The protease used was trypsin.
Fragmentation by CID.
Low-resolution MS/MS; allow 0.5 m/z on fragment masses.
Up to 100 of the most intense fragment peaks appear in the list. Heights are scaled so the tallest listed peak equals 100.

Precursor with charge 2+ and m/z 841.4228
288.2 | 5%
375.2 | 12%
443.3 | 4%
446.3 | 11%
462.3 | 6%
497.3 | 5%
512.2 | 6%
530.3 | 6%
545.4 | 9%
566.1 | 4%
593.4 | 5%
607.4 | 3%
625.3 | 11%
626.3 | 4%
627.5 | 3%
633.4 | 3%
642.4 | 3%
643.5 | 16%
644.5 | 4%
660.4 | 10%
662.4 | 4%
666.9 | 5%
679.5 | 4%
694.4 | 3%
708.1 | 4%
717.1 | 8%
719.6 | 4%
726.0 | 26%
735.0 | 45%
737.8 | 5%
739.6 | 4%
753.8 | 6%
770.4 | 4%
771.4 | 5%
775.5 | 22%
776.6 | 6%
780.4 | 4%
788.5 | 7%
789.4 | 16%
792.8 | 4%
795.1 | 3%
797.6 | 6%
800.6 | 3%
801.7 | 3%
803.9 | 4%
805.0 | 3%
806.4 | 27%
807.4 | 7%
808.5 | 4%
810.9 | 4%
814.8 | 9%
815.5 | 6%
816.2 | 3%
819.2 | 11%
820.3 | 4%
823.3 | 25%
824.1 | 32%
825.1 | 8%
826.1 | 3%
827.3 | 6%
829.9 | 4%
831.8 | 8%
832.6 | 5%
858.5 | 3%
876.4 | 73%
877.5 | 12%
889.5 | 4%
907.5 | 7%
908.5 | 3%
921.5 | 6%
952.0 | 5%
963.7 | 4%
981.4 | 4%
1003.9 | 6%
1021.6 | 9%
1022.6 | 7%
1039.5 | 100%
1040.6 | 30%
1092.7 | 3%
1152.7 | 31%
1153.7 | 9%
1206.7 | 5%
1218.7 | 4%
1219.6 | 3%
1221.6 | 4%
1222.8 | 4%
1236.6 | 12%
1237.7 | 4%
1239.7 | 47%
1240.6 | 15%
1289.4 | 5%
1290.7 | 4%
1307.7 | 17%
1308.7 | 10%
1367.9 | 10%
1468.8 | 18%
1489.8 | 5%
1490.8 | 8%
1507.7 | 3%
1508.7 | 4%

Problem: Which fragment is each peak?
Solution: [(288.2, "y2"), (375.2, "y3"), (446.3, "y4"), (545.4, "y5"), (660.4, "y6"), (775.5, "y7"), (876.4, "y8"), (1039.5, "y9"), (1152.7, "y10"), (1239.7, "y11"), (1367.9, "y12"), (1468.8, "y13"), (735.0, "y13++"), (443.3, "b4"), (530.3, "b5"), (643.5, "b6"), (806.4, "b7"), (907.5, "b8"), (1236.6, "b11"), (1307.7, "b12"), (1507.7, "b14"), (642.4, "y6-H2O"), (858.5, "y8-H2O"), (1021.6, "y9-H2O"), (1221.6, "y11-H2O"), (726.0, "y13-H2O++"), (625.3, "b6-H2O"), (788.5, "b7-H2O"), (789.4, "b7-NH3"), (889.5, "b8-H2O"), (1218.7, "b11-H2O"), (1290.7, "b12-NH3"), (1489.8, "b14-H2O"), (1490.8, "b14-NH3"), (644.5, "b6 13C"), (776.6, "y7 13C"), (807.4, "b7 13C"), (877.5, "y8 13C"), (908.5, "b8 13C"), (1040.6, "y9 13C"), (1153.7, "y10 13C"), (1237.7, "b11 13C"), (1240.6, "y11 13C"), (1308.7, "b12 13C")]

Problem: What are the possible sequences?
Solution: NVTQSLYTDDVASLR, probability 99%